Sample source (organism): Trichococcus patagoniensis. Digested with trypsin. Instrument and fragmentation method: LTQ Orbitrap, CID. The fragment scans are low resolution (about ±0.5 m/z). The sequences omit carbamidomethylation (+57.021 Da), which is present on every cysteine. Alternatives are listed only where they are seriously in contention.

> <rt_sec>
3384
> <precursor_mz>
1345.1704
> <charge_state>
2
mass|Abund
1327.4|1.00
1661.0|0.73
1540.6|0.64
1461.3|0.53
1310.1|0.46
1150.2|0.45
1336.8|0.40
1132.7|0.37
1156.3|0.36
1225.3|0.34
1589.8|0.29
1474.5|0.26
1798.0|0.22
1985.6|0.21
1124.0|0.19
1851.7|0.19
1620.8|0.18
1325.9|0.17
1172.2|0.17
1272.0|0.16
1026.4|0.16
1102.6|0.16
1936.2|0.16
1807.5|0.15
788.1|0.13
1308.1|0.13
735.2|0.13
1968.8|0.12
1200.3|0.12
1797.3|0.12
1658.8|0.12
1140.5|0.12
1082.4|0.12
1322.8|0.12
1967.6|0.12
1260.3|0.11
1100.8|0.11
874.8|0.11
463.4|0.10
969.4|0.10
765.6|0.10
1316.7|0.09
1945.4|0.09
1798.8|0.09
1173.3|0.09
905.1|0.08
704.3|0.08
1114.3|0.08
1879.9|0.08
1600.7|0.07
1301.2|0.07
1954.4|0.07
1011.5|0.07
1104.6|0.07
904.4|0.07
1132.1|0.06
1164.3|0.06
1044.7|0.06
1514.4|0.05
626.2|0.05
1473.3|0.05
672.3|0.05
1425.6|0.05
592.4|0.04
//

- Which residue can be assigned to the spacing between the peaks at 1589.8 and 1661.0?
  Taking the difference yields 71.2, in agreement with alanine (A), residue mass 71.0.

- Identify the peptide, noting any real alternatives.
    QLPALDDEFAKDVDEEVASLDELK	0.99

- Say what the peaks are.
  704.3 y6, 1132.7 y10, 1461.3 y13, 1589.8 y14, 1661.0 y15, 904.4 y16++, 969.4 y17++, 1026.4 y18++, 1140.5 y20++, 672.3 b12++, 1985.6 b18, 1114.3 y10-H2O, 735.2 b7-H2O, 1011.5 b9-H2O, 1082.4 b10-H2O, 1425.6 b13-NH3, 1540.6 b14-NH3, 1798.8 b16-NH3, 1272.0 b23++ or y23-H2O++

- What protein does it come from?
  Trigger factor (tig, A0A2T5ILQ5), residues 245 to 268.

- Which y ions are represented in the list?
  y6, y10, y13, y14, y15, y16, y17, y18 and y20.